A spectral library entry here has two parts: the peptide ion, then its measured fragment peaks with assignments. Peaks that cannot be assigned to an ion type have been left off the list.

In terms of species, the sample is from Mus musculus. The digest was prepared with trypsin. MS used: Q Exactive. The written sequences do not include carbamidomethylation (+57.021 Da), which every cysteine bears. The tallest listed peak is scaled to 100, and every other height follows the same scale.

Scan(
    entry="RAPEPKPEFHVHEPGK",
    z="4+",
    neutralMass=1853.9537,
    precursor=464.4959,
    ms2={454.239: (100, "b4"), 129.102: (63, "y1-H2O"), 1176.575: (56, "y10"), 301.186: (49, "y3"), 426.244: (45, "a4"), 110.071: (38, "immonium H"), 1189.609: (35, "b10"), 228.145: (28, "b2"), 226.154: (25, "int(PK)"), 1161.614: (25, "a10"), 1288.679: (21, "b11"), 227.102: (18, "int(PE)"), 567.286: (17, "y5"), 950.478: (16, "y8"), 204.133: (13, "y2"), 679.387: (13, "b6"), 610.296: (13, "int(PEFHV)"), 199.107: (13, "int(PE-CO)"), 412.217: (12, "y4-H2O"), 666.354: (12, "y6"), 130.086: (12, "y1-NH3"), 747.354: (11, "int(PEFHVH)"), 267.108: (11, "int(HE)"), 147.112: (11, "y1"), 511.228: (9, "int(PEFH)"), 551.291: (9, "b5"), 374.170: (7, "int(PEF)"), 803.412: (7, "y7"), 366.175: (6, "int(VHE)"), 237.134: (6, "int(HV)"), 430.228: (5, "y4"), 1052.553: (5, "b9"), 325.198: (5, "b3")}
)
Match confidence: 99%

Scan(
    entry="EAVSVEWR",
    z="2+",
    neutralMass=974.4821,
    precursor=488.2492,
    ms2={676.339: (100, "y5"), 361.197: (33, "y2"), 775.408: (30, "y6"), 490.240: (28, "y3"), 589.306: (24, "y4"), 173.092: (18, "a2"), 159.112: (16, "int(VS-CO)"), 201.087: (16, "b2"), 175.119: (12, "y1"), 183.076: (10, "b2-H2O"), 187.107: (9, "int(VS)"), 344.170: (7, "y2-NH3"), 102.055: (5, "a1"), 158.092: (5, "y1-NH3"), 369.176: (4, "b4-H2O"), 846.448: (4, "y7")}
)
Match confidence: 99%

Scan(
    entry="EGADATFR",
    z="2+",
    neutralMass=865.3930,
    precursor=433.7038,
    ms2={175.119: (100, "y1"), 494.269: (57, "y4"), 322.186: (53, "y2"), 609.298: (49, "y5"), 423.233: (34, "y3"), 120.081: (32, "immonium F"), 102.055: (30, "a1"), 169.060: (19, "b2-H2O"), 737.360: (19, "y7"), 591.288: (15, "y5-H2O")}
)
Match confidence: 99%

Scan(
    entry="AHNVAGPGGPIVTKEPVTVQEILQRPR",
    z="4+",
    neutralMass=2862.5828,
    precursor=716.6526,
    ms2={1794.020: (100, "y15"), 1893.086: (81, "y16"), 1435.826: (77, "y12"), 2371.343: (74, "y22"), 2103.225: (66, "y18"), 2314.329: (65, "y21"), 2442.374: (53, "y23"), 1564.878: (42, "y13"), 1692.971: (39, "y14"), 209.103: (33, "b2"), 2160.236: (25, "y19"), 2217.269: (23, "y20"), 761.367: (21, "b9"), 2006.172: (16, "y17"), 323.145: (16, "b3"), 422.210: (9, "b4"), 110.071: (8, "immonium H"), 181.108: (7, "a2"), 1546.861: (7, "y13-H2O"), 186.123: (7, "int(NV-CO)"), 971.504: (7, "b11"), 2655.480: (6, "y25"), 1418.798: (6, "y12-NH3"), 2425.347: (5, "y23-NH3"), 2541.437: (5, "y24"), 943.503: (4, "a11"), 493.250: (4, "b5"), 214.118: (4, "int(NV)"), 1775.994: (4, "y15-H2O")}
)
Match confidence: 99%

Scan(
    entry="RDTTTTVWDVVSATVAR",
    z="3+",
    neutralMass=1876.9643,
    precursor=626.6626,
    ms2={1076.499: (100, "b9"), 604.340: (82, "y6"), 775.392: (73, "b7"), 703.408: (70, "y7"), 159.091: (36, "immonium W"), 747.398: (33, "a7"), 917.502: (31, "y9"), 676.325: (29, "b6"), 802.477: (26, "y8"), 658.314: (21, "b6-H2O"), 517.308: (20, "y5"), 302.113: (19, "int(WD)"), 961.477: (17, "b8"), 1175.568: (16, "b10"), 1103.582: (15, "y10"), 175.119: (14, "y1"), 446.272: (13, "y4"), 757.382: (8, "b7-H2O"), 187.107: (7, "int(VS)"), 401.179: (6, "int(VWD)"), 933.472: (6, "a8"), 575.278: (6, "b5"), 648.330: (5, "a6"), 345.223: (5, "y3"), 329.661: (4, "b6-H2O²⁺")}
)
Match confidence: 99%